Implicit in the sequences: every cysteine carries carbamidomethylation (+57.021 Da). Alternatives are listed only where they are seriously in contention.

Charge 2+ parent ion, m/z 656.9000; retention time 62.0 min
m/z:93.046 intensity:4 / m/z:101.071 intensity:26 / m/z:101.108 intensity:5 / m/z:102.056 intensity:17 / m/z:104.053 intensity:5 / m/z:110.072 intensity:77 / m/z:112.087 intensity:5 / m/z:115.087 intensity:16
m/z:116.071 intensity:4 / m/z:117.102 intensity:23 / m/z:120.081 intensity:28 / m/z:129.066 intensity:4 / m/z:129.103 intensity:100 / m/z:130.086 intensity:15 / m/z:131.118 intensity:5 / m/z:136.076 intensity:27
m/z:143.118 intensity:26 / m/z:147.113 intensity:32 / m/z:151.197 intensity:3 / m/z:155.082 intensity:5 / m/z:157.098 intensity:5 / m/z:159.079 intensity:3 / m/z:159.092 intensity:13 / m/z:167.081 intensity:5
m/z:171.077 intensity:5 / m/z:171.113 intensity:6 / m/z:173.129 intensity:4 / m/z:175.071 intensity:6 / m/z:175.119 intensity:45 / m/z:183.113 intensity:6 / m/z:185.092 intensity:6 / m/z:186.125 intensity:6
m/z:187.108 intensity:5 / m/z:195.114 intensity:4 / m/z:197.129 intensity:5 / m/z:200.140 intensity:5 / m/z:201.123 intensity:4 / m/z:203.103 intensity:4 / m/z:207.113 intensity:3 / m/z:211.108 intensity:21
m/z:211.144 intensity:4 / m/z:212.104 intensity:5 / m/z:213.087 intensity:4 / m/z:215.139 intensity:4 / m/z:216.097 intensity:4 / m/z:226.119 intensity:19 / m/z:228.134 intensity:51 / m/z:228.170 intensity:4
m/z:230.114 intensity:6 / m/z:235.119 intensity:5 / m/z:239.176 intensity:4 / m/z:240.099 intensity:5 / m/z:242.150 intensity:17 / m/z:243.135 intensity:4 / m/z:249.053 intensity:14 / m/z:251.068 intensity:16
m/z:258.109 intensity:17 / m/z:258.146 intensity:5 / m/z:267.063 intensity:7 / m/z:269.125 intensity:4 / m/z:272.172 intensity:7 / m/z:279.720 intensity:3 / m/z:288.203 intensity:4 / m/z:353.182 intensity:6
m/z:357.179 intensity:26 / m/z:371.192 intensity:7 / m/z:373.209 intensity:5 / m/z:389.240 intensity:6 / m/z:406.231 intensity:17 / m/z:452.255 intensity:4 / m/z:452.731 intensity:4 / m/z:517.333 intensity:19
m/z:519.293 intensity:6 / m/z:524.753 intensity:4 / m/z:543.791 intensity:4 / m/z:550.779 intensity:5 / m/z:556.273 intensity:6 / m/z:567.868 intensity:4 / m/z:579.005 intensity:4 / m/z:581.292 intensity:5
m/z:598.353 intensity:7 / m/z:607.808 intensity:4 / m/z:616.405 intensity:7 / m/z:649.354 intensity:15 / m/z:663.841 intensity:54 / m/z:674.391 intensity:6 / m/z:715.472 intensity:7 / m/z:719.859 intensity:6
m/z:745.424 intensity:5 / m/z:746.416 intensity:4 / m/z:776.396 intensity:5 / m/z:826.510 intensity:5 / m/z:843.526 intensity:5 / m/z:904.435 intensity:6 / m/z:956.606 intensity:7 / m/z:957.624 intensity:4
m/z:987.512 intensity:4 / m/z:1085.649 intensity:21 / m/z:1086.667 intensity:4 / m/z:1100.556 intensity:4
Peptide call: VQEIQVVKLEK, 99%
Monoisotopic mass: 1311.7762 Da
Intensity explained: 37%
Backbone bonds with an ion: 8 of 10
Organism: Homo sapiens
Precursor neutral mass: 1311.785 Da
Fragment ions: immonium Q 101.071; immonium K 101.108; immonium E 102.056; y1-H2O 129.103; y1-NH3 130.086; y1 147.113; a2 200.140; b2-NH3 211.108; b2 228.134; y2-H2O 258.146; internal QEI-H2O 353.182; b3 357.179; internal QEI 371.192; y3 389.240; b4-H2O 452.255; y4 517.333; b5-NH3 581.292; y10-H2O++ 598.353; y5 616.405; y6 715.472; y7-NH3 826.510; y7 843.526; y8 956.606; y9 1085.649

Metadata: The sample material stems from Homo sapiens. Conditions of this sample: material: colon mucosa biopsy (sigmoid); clinical group: ulcerative colitis (non-inflamed tissue); method: nanoLC C18, Q Exactive Plus, positive DDA, label-free. Enzyme used for proteolysis: trypsin. Dissociation method: HCD.